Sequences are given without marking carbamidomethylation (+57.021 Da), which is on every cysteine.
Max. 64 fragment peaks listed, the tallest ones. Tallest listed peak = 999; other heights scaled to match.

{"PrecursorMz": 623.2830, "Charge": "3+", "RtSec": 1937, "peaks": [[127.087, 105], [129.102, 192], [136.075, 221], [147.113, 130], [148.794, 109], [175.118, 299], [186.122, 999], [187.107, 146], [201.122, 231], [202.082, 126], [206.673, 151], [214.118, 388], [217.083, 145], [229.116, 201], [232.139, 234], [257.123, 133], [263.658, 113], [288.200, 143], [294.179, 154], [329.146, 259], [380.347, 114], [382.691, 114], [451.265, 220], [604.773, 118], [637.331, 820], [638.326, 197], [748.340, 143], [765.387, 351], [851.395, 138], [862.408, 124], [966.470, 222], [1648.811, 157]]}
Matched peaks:
* 186.122 = a2
* 637.331 = y5
* 214.118 = b2
* 765.387 = y6
* 175.118 = y1
* 329.146 = b3
* 201.122 = int DL-CO
* 966.470 = y8
* 136.075 = immonium Y
* 451.265 = y3
* 229.116 = int DL
* 217.083 = int SE
* 288.200 = y2
* 202.082 = int SN
* 862.408 = y7-NH3
Match: NVDLDSEESNQGEYLR
Probability: 0.99
Modified residues: none; Elemental formula: C76H118N22O33; Matched intensity: 66%; Bonds covered: 8 of 15; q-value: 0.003; Protein match: Putative 6-phosphogluconolactonase (Y57G11C.3, O18229); Position in protein: 87-102; Taxon: Caenorhabditis elegans

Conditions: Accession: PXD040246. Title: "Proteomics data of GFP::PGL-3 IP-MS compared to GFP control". organism=Caenorhabditis elegans. Conditions of this sample: material: embryos; treatment: heat stress (26 °C); extract: GFP-Trap immunoprecipitation. Digestion of the proteins employed trypsin. The measurements used Orbitrap Exploris 480 as the mass spectrometer and HCD for fragmentation.